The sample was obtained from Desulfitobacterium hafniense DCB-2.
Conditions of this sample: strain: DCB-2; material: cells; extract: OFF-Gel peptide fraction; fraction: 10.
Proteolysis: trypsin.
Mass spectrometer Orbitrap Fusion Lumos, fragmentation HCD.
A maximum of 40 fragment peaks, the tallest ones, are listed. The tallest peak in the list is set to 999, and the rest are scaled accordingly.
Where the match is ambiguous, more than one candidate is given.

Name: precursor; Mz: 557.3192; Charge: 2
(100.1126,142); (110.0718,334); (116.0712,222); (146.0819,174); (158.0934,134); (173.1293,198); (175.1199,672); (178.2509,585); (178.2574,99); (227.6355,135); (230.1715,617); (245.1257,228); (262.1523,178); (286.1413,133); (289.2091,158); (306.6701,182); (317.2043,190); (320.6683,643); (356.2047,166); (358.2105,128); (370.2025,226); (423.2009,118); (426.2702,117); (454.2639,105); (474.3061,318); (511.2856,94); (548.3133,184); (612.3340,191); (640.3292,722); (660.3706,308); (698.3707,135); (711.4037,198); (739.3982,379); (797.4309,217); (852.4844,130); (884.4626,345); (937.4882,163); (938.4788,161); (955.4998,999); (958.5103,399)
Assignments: y1 +R = 175.1199; y2 +S = 262.1523; y4 +VL = 474.3061; y6 +GE = 660.3706; y7 +H = 797.4309; b1 +[+229.1629]-S = 317.2043; b2 +H = 454.2639; b3 +G = 511.2856; b4 +E = 640.3292; b4++ = 320.6683; b5 +V = 739.3982; b5++ = 370.2025; b6 +L = 852.4844; y1-NH3 = 158.0934; y2-NH3 = 245.1257; y3-NH3 = 358.2105; a1 = 289.2091; a2 = 426.2702; a4 = 612.3340; a5 = 711.4037; prec-H2O++ = 548.3133; int. GEV = 286.1413; int. HGEV = 423.2009; imm. H = 110.0718; whole tag = 230.1715
Putative peptide: [+229.1629]-SHGEVLSR, 99%
Chemical formula: C44[13C]4H81N14[15N]O15
Theoretical neutral mass: 1112.6141 Da
Precursor error: +8.7 ppm
Cleavages seen: 7 of 7
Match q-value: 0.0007
Organism: Desulfitobacterium hafniense
Observed mass: 1112.624 Da
Order not fixed by the main ion series: none